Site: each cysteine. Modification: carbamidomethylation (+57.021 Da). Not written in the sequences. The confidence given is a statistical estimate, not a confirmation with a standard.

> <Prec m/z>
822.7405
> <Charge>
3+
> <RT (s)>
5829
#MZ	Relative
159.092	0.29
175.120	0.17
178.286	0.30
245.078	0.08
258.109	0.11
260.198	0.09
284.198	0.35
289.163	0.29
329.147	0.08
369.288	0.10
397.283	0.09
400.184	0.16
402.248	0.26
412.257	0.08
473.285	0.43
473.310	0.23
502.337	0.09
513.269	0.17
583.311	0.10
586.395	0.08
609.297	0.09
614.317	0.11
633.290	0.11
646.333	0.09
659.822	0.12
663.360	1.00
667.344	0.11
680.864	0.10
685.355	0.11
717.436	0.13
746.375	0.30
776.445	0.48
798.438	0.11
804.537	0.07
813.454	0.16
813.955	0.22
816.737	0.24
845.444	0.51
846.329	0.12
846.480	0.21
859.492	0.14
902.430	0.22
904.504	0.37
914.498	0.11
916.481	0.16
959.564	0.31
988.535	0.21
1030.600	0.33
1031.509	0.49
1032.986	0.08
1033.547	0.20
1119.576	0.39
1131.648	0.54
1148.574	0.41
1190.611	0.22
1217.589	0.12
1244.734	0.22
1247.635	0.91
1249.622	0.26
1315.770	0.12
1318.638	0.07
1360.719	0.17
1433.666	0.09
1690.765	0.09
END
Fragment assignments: [(175.120, "y1"), (289.163, "y2"), (402.248, "y3"), (473.285, "y4"), (663.360, "y5"), (776.445, "y6"), (904.504, "y7"), (1033.547, "y8"), (1148.574, "y9"), (1249.622, "y10"), (633.290, "b6"), (746.375, "b7"), (845.444, "b8"), (916.481, "b9"), (1031.509, "b10"), (1217.589, "b11"), (1318.638, "b12"), (1433.666, "b13"), (1690.765, "b15"), (646.333, "y5-NH3"), (816.737, "parent-H2O^3+"), (245.078, "internal DE"), (258.109, "internal EQ"), (284.198, "internal ALV"), (583.311, "internal PETAAL"), (159.092, "W immonium")]
First choice: YPETAALVADWTDEQIW[Trp->Kynurenin]ALNR [fairly confident]
Modifications: oxidation to kynurenine on W17
Formula: C111H164N28O36
Matched intensity: 50%
Cleavages seen: 15 of 20
From protein: Pyruvate dehydrogenase E1 component (aceE, P0AFG9)

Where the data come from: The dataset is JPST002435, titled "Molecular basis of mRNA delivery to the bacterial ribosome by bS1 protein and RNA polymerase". Origin (species): Escherichia coli. Experimental condition: fraction: peptide SEC fraction 8. Digestion protease: trypsin. Instrument: Orbitrap Fusion Lumos (fragmentation by HCD).